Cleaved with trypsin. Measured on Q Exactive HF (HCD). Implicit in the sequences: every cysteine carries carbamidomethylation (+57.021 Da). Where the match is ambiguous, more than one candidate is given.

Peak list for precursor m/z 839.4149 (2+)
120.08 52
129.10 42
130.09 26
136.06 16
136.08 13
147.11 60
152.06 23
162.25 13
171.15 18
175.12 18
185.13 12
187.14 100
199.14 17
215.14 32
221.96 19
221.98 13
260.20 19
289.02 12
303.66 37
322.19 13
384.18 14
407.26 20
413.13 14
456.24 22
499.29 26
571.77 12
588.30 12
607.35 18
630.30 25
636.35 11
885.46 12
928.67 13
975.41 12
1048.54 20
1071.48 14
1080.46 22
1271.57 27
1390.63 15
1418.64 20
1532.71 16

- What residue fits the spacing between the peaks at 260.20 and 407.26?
  The gap is 147.06, which matches phenylalanine (F), residue mass 147.07.

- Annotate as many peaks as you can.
  m/z 147.11: y1
m/z 260.20: y2
m/z 407.26: y3
m/z 607.35: y5
m/z 1048.54: y9
m/z 199.14: b2
m/z 630.30: b5
m/z 1071.48: b9
m/z 571.77: b10^2
m/z 1271.57: b11
m/z 1418.64: b12
m/z 129.10: y1-H2O
m/z 130.09: y1-NH3
m/z 171.15: a2
m/z 120.08: immonium F

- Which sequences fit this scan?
  VVCRDPTQDAEFLK [99%]

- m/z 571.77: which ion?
  Peak m/z 571.77 -> b10^2: the first 10 residues (VVCRDPTQDA), charge 2+.

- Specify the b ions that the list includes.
  b2, b5, b9, b10, b11 and b12.

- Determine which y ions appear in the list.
  y1, y2, y3, y5 and y9.